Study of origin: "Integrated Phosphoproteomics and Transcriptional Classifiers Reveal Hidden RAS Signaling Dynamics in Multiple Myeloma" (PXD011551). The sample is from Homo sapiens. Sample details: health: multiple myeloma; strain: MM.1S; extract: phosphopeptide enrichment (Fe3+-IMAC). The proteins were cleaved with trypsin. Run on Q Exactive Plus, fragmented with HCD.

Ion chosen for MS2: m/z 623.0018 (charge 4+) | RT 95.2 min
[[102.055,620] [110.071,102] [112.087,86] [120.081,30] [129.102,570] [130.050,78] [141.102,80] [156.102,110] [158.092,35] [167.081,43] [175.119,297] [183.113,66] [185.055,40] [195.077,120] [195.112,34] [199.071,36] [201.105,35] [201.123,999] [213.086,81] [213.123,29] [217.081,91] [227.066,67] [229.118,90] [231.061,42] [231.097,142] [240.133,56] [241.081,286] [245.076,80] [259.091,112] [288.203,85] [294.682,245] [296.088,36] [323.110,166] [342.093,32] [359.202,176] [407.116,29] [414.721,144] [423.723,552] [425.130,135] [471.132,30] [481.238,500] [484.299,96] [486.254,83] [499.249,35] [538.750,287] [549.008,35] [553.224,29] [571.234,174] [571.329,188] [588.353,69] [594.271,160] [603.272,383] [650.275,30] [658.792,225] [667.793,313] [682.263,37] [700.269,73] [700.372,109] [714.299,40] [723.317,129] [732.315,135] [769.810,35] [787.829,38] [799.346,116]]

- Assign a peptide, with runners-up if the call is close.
  DIKEES[Phospho]DEEEEDDEESGRLR
Posterior probability: 0.99

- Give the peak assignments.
  immonium E (102.055), immonium R-NH3 (112.087), y1-NH3 (158.092), y1 (175.119), internal ES-H2O (199.071), a2 (201.123), internal ES (217.081), internal DE-H2O (227.066), b2 (229.118), internal DD (231.061), internal EE-CO (231.097), internal EE-H2O (241.081), internal DE (245.076), internal EE (259.091), y2 (288.203), y5 2+ (294.682), y6 2+ (359.202), y7-H2O 2+ (414.721), y7 2+ (423.723), y8 2+ (481.238), y4-NH3 (484.299), b4 (486.254), y9 2+ (538.750), y5-NH3 (571.329), y5 (588.353), y10-H2O 2+ (594.271), y10 2+ (603.272), y11-H2O 2+ (658.792), y11 2+ (667.793), y6-NH3 (700.372), y12 2+ (732.315), y13-H2O 2+ (787.829), b7-H3PO4 (799.346)

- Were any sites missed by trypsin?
  2, namely after K3 and R18.

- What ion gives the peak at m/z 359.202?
  The peak at m/z 359.202 comes from y6 2+, that is, the last 6 residues (ESGRLR), charge 2+.

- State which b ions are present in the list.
  b2 and b4.